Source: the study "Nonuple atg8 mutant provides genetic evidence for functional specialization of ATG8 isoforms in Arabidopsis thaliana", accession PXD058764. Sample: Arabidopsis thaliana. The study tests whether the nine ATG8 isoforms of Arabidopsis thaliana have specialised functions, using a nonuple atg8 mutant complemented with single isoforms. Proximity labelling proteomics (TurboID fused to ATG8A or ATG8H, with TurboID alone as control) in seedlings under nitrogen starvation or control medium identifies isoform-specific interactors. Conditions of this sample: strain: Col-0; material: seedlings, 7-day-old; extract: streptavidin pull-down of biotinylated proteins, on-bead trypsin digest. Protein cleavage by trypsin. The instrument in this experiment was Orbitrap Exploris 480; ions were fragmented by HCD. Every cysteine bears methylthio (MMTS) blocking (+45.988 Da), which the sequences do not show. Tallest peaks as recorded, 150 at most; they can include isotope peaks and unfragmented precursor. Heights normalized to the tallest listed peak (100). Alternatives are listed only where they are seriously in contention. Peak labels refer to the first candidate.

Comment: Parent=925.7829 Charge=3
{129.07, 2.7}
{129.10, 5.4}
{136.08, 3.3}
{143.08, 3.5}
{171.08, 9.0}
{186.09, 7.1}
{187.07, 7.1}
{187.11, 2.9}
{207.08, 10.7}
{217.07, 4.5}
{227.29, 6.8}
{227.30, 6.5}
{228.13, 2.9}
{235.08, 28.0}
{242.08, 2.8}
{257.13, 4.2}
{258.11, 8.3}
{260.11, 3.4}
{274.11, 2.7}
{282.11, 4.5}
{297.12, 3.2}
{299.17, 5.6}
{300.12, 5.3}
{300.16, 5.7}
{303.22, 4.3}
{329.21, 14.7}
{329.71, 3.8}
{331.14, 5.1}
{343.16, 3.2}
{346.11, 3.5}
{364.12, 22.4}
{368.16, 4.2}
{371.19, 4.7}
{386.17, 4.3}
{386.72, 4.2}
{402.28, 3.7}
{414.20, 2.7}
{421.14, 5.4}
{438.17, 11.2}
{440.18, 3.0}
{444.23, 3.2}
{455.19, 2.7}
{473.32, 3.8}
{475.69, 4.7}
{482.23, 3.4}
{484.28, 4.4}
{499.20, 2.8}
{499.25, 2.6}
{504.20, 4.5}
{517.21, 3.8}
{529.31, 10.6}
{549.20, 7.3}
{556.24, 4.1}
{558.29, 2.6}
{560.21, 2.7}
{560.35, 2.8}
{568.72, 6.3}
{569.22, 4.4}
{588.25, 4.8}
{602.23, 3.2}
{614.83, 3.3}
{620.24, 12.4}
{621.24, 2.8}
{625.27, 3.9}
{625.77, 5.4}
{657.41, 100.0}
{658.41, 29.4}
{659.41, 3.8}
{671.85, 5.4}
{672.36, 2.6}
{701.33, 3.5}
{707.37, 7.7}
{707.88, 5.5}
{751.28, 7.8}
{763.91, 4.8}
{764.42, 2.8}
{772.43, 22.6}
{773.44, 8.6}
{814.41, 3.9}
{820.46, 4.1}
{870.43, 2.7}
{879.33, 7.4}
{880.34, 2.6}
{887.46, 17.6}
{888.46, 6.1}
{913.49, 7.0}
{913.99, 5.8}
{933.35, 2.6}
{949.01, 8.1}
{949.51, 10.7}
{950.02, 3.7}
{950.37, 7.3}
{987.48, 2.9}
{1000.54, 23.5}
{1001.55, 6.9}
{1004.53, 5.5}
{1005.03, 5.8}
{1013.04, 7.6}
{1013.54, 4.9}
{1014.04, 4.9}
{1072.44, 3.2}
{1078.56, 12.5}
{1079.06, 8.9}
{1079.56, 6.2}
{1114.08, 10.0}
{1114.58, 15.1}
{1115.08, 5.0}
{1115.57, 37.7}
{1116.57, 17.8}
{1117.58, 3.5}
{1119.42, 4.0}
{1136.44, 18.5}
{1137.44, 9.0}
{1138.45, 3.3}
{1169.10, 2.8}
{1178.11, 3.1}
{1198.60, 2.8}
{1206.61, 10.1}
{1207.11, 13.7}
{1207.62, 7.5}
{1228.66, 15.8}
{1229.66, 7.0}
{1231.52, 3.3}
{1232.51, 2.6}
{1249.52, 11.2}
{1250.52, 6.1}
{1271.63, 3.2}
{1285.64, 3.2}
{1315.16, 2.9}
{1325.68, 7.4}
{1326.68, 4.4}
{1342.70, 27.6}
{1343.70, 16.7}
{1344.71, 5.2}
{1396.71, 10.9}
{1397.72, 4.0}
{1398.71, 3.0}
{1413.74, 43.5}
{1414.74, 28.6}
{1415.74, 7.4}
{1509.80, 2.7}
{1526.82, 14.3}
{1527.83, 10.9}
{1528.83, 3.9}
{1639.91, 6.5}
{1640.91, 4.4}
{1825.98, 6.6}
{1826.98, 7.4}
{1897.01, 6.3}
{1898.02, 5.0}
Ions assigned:
| m/z | ion |
|---|---|
| 303.22 | y2+ +RK |
| 402.28 | y3+ +V |
| 473.32 | y4+ +A |
| 560.35 | y5+ +S |
| 657.41 | y6+ +P |
| 329.21 | y6++ |
| 772.43 | y7+ +D |
| 386.72 | y7++ |
| 887.46 | y8+ +D |
| 444.23 | y8++ |
| 1000.54 | y9+ +L |
| 1115.57 | y10+ +D |
| 558.29 | y10++ |
| 1228.66 | y11+ +L |
| 614.83 | y11++ |
| 1342.70 | y12+ +N |
| 671.85 | y12++ |
| 1413.74 | y13+ +A |
| 707.37 | y13++ |
| 1526.82 | y14+ +I |
| 763.91 | y14++ |
| 1639.91 | y15+ +L |
| 820.46 | y15++ |
| 1825.98 | y17+ +GE |
| 913.49 | y17++ |
| 1897.01 | y18+ +A |
| 949.01 | y18++ |
| 1013.04 | y19++ +Q |
| 1078.56 | y20++ +M |
| 1114.08 | y21++ +A |
| 1178.11 | y22++ +Q |
| 1206.61 | y23++ +G |
| 235.08 | b2+ +M[Oxidation]S |
| 364.12 | b3+ +E |
| 421.14 | b4+ +G |
| 549.20 | b5+ +Q |
| 620.24 | b6+ +A |
| 751.28 | b7+ +M |
| 879.33 | b8+ +Q |
| 950.37 | b9+ +A |
| 1136.44 | b11+ +GE |
| 1249.52 | b12+ +L |
| 129.10 | y1-H2O+ |
| 870.43 | y8-NH3+ |
| 1325.68 | y12-NH3+ |
| 1396.71 | y13-NH3+ |
| 1509.80 | y14-NH3+ |
| 1004.53 | y19-NH3++ |
| 1169.10 | y22-H2O++ |
| 171.08 | b2-CH4SO+ |
| 217.07 | b2-H2O+ |
| 300.12 | b3-CH4SO+ |
| 346.11 | b3-H2O+ |
| 556.24 | b6-CH4SO+ |
| 602.23 | b6-H2O+ |
| 933.35 | b9-NH3+ |
| 1072.44 | b11-CH4SO+ |
| 1119.42 | b11-NH3+ |
| 1231.52 | b12-H2O+ |
| 207.08 | a2+ |
| 129.07 | int. AG |
| 186.09 | int. GQ |
| 187.07 | int. EG |
| 228.13 | int. NL |
| 257.13 | int. GQA |
| 258.11 | int. AGE |
| 260.11 | int. MQ |
| 274.11 | int. SEG |
| 299.17 | int. IAN |
| 300.16 | int. GEL |
| 331.14 | int. QAM |
| 343.16 | int. NLD |
| 371.19 | int. AGEL |
| 386.17 | int. EGQA |
| 414.20 | int. ANLD |
| 329.71 | y6++ isotope |
| 621.24 | b6+ isotope |
| 658.41 | y6+ isotope |
| 659.41 | y6+ 2nd isotope |
| 672.36 | y12++ isotope |
| 707.88 | y13++ isotope |
| 764.42 | y14++ isotope |
| 773.44 | y7+ isotope |
| 880.34 | b8+ isotope |
| 888.46 | y8+ isotope |
| 913.99 | y17++ isotope |
| 949.51 | y18++ isotope |
| 950.02 | y18++ 2nd isotope |
| 1001.55 | y9+ isotope |
| 1005.03 | y19-NH3++ isotope |
| 1013.54 | y19++ isotope |
| 1014.04 | y19++ 2nd isotope |
| 1079.06 | y20++ isotope |
| 1079.56 | y20++ 2nd isotope |
| 1114.58 | y21++ isotope |
| 1115.08 | y21++ 2nd isotope |
| 1116.57 | y10+ isotope |
| 1117.58 | y10+ 2nd isotope |
| 1137.44 | b11+ isotope |
| 1138.45 | b11+ 2nd isotope |
| 1207.11 | y23++ isotope |
| 1207.62 | y23++ 2nd isotope |
| 1229.66 | y11+ isotope |
| 1250.52 | b12+ isotope |
| 1326.68 | y12-NH3+ isotope |
| 1343.70 | y12+ isotope |
| 1344.71 | y12+ 2nd isotope |
| 1397.72 | y13-NH3+ isotope |
| 1398.71 | y13-NH3+ 2nd isotope |
| 1414.74 | y13+ isotope |
| 1415.74 | y13+ 2nd isotope |
| 1527.83 | y14+ isotope |
| 1528.83 | y14+ 2nd isotope |
| 1640.91 | y15+ isotope |
| 1826.98 | y17+ isotope |
| 1898.02 | y18+ isotope |
Suggested sequence: M[Oxidation]SEGQAMQAGELIANLDLDDPSAVRK
Estimated confidence: 99%
Other candidates: none close
PTMs: oxidation on M1
Elemental formula: C114H191N33O43S2
Backbone bonds with an ion: 22 of 25
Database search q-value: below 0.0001
Precursor neutral mass: 2774.327 Da
Stretches of unproven order: M1-S2, G10-E11, R25-K26